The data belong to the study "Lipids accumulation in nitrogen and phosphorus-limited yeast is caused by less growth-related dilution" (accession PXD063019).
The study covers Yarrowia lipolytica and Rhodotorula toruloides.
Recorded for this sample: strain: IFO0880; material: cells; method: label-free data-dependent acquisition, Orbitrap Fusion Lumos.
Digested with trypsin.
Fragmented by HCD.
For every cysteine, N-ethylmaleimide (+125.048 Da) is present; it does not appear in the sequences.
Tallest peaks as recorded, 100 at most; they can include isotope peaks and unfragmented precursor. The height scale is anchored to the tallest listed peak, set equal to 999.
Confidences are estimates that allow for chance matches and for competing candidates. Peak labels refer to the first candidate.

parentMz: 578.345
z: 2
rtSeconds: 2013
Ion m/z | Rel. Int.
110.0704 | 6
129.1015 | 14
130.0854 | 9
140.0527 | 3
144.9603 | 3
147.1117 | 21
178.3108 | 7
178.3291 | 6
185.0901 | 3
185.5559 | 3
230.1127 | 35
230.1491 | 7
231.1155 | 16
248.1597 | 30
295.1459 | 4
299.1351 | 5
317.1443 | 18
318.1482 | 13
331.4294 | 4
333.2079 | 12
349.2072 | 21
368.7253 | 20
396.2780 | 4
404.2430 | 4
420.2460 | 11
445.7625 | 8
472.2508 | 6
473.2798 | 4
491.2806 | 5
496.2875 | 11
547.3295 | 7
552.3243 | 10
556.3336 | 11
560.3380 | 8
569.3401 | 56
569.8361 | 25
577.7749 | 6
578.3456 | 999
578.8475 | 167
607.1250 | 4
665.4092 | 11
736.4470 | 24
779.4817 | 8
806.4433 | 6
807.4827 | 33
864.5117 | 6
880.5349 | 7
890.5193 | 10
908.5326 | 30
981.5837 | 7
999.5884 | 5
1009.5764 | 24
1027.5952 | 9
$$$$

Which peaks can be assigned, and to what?
y1: 147.1117
y2: 248.1597
y3: 349.2072
y4: 420.2460
y5: 491.2806
y10: 999.5884
b5: 552.3243
b6: 665.4092
b6(2+): 333.2079
b7: 736.4470
b7(2+): 368.7253
b8: 807.4827
b8(2+): 404.2430
b9: 908.5326
b10: 1009.5764
y1-H2O: 129.1015
y1-NH3: 130.0854
y2-H2O: 230.1491
y10-H2O: 981.5837
b9-H2O: 890.5193
b9-H2O(2+): 445.7625
b10-H2O(2+): 496.2875
a8: 779.4817
a9: 880.5349
precursor-H2O(2+): 569.3401
precursor(2+): 578.3456
precursor(2+) isotope: 578.8475

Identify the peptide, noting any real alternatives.
1. RGPLQLAATTK (confidence 99%)

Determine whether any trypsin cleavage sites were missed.
1 skipped, after R1.

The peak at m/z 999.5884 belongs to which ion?
Peak m/z 999.5884 -> y10: the last 10 residues (GPLQLAATTK), charge 1+.